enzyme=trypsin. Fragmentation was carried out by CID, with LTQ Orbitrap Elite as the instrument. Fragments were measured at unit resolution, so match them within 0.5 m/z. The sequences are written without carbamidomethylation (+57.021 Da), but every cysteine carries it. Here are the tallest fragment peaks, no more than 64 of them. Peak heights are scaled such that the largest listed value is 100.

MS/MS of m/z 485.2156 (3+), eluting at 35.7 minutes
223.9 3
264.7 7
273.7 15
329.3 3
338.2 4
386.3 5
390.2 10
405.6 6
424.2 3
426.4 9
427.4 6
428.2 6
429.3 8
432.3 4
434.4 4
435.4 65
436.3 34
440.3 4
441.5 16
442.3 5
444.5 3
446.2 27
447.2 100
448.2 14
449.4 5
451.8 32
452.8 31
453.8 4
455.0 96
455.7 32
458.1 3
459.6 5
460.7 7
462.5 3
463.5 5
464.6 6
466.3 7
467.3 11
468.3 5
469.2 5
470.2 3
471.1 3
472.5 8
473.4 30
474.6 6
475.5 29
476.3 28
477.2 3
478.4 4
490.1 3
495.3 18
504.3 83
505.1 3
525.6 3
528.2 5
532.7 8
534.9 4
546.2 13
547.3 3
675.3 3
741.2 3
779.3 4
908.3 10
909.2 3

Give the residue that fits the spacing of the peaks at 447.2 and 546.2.
The peaks are 99.0 apart, matching valine (V) with residue mass 99.1.

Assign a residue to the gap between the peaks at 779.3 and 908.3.
The interval measures 129.0 and matches glutamate (E), residue mass 129.0.

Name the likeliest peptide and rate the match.
KQET(+79.97)PDEVGSQR
Assignment confidence: 99%

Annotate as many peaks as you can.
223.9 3 n/a
264.7 7 n/a
273.7 15 y5++
329.3 3 n/a
338.2 4 y6++
386.3 5 b3
390.2 10 y3
405.6 6 b7-H3PO4++
424.2 3 n/a
426.4 9 n/a
427.4 6 n/a
428.2 6 n/a
429.3 8 y4-H2O
432.3 4 n/a
434.4 4 n/a
435.4 65 n/a
436.3 34 n/a
440.3 4 n/a
441.5 16 n/a
442.3 5 n/a
444.5 3 n/a
446.2 27 b7-NH3++ or b7-H2O++
447.2 100 y4
448.2 14 y4 iso1
449.4 5 n/a
451.8 32 n/a
452.8 31 n/a
453.8 4 n/a
455.0 96 b7++ or b8-H3PO4++
455.7 32 n/a
458.1 3 n/a
459.6 5 n/a
460.7 7 n/a
462.5 3 n/a
463.5 5 n/a
464.6 6 n/a
466.3 7 n/a
467.3 11 n/a
468.3 5 n/a
469.2 5 b4-H3PO4
470.2 3 n/a
471.1 3 n/a
472.5 8 n/a
473.4 30 n/a
474.6 6 n/a
475.5 29 n/a
476.3 28 n/a
477.2 3 n/a
478.4 4 n/a
490.1 3 n/a
495.3 18 b8-H2O++
504.3 83 b8++
505.1 3 n/a
525.6 3 n/a
528.2 5 y5-H2O
532.7 8 b9++
534.9 4 y9++
546.2 13 y5
547.3 3 y5 iso1
675.3 3 y6
741.2 3 n/a
779.3 4 b6
908.3 10 b7
909.2 3 b7 iso1

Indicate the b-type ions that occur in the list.
b3, b6, b7, b8 and b9.

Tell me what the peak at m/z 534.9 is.
Identity of m/z 534.9: y9++ - the last 9 residues (TPDEVGSQR), charge 2+.